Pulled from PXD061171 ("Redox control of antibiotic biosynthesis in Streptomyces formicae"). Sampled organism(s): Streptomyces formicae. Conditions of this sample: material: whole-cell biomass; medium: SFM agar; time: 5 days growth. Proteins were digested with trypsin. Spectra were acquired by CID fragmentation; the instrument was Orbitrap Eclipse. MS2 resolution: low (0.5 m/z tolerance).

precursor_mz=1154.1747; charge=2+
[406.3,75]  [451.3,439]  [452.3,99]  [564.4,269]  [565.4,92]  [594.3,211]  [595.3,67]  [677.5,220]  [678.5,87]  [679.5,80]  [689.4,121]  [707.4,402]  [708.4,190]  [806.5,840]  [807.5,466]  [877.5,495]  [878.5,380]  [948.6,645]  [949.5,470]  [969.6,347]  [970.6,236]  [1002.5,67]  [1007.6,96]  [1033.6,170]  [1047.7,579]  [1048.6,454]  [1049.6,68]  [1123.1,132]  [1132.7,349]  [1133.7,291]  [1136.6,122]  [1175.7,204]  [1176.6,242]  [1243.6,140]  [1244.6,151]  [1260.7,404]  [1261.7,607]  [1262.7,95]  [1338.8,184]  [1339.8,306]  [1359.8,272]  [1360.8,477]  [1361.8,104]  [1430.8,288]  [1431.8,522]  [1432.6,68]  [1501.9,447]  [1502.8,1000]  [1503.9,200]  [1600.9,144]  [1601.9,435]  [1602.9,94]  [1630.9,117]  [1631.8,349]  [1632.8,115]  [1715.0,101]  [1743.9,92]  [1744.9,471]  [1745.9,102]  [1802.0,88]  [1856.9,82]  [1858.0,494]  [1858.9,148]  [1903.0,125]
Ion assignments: 806.5: y4 or b5, 948.6: b7, 1047.7: b8, 877.5: b6, 949.5: b7 M+1, 1048.6: b8 M+1, 1501.9: y10, 451.3: y1, 1260.7: y7, 707.4: b4, 1132.7: y6, 969.6: y5, 1133.7: y6 M+1, 1430.8: y9, 1359.8: y8, 564.4: y2, 970.6: y5 M+1, 677.5: y3, 594.3: b3, 1175.7: b9, 708.4: b4 M+1, 1338.8: b10, 1600.9: y11, 1243.6: y7-NH3, 689.4: b4-H2O, 1630.9: b12, 452.3: y1 M+1, 565.4: y2 M+1, 1743.9: b13, 678.5: y3 M+1, 1856.9: b14, 406.3: b1, 595.3: b3 M+1
Top hit: [TMTpro]-TTSLVAAVQYYELLK[TMTpro] - 99%
Molecular formula: C95[13C]14H177N19[15N]4O30
Calculated monoisotopic mass: 2306.3383 Da
Intensity explained: 54%
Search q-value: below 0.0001
Protein's organism: Streptomyces formicae